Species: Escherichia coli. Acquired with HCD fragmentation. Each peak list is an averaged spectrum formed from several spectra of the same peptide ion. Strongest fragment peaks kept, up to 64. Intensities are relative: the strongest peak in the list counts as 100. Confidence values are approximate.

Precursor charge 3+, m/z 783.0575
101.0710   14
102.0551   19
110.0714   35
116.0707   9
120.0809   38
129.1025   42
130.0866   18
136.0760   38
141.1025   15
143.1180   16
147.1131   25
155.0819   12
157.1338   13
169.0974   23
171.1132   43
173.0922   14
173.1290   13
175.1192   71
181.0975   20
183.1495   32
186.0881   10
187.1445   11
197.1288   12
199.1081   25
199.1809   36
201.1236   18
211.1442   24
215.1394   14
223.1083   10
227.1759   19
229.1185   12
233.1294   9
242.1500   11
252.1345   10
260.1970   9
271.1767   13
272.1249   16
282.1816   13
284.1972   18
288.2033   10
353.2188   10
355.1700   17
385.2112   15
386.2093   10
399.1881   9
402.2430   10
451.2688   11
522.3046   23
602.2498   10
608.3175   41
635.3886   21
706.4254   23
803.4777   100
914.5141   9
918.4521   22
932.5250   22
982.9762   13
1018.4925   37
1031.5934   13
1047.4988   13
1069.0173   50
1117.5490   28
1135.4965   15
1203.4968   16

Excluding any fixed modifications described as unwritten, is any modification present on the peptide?
Yes, this peptide has a sodium ion in place of a proton on E11.

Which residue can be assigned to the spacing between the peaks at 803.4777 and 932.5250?
The spacing comes out at 129.0473. That corresponds to glutamate (E), residue mass 129.0426.

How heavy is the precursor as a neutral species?
2346.151 Da, obtained as 3 × (m/z − 1.00728).

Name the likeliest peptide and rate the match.
IPTAEYQNFTEVEPALAYLR + a sodium ion in place of a proton (+21.982 Da) (site open) (very high, 99%)

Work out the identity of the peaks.
y1	175.12
y2	288.20
y3	451.27
y4	522.30
y5	635.39
y6	706.43
y7	803.48
y7²⁺	402.24
y8	932.53
y9	1031.59
y15²⁺	918.45
y16²⁺	982.98
y17²⁺	1018.49
y18²⁺	1069.02
y19²⁺	1117.55
b2	211.14
y2-NH3	271.18
y8-H2O	914.51
a2	183.15
a3	284.20
int. PA-CO	141.10
int. TA-H2O	155.08
int. PA	169.10
int. PT-CO	171.11
int. TA	173.09
int. PT-H2O	181.10
int. PT	199.11
int. VE-CO	201.12
int. VE	229.12
int. PAL	282.18
int. PALA	353.22
int. PTAE	399.19
imm. Q	101.07
imm. E	102.06
imm. F	120.08
imm. Y	136.08

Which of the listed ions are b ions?
b2.

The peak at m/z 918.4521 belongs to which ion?
At m/z 918.4521: y15²⁺, corresponding to the last 15 residues (YQNFTEVEPALAYLR), charge 2+.

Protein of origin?
Phosphoribosylamine--glycine ligase (purD, P15640), residues 117 to 136.

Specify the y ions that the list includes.
y1, y2, y3, y4, y5, y6, y7, y8, y9, y15, y16, y17, y18 and y19.